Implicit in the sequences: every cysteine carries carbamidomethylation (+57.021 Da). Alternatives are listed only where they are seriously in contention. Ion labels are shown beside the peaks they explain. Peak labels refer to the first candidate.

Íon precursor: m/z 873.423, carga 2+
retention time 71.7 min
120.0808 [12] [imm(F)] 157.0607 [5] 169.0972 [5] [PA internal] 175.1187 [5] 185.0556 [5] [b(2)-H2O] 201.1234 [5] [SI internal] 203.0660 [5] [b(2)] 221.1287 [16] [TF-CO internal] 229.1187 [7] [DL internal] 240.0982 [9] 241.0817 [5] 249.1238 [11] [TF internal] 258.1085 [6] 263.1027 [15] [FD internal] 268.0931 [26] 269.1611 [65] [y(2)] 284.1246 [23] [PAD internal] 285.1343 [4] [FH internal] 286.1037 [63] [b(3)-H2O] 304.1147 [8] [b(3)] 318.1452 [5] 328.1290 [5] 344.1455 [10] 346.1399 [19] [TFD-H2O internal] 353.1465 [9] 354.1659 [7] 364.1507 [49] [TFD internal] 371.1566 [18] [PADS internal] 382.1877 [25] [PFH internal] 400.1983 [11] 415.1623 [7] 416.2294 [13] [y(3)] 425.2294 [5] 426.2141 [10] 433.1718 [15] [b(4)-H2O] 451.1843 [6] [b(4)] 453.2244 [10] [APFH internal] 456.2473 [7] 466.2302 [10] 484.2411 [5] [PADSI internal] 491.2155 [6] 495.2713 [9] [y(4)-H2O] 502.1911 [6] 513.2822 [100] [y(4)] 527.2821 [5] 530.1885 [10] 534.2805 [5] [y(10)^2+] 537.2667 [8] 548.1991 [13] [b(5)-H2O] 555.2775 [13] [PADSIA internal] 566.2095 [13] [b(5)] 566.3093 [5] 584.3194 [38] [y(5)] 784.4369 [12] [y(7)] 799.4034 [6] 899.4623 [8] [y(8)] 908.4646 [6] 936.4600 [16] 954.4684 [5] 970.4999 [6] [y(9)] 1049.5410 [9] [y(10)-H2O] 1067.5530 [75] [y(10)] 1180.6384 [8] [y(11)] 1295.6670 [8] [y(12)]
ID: DSTFDLPADSIAPFHL - 0.50; or DSTFDLPADSIAPFHI - 0.50

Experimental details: The specimen is from Homo sapiens. Conditions of this sample: clinical group: histologically normal; time: adult; material: CD4+ T cells; extract: basic reversed-phase peptide fractionation; method: basic reversed-phase fractionation, LTQ Orbitrap Elite; fraction: 12. The experiment used HCD for fragmentation.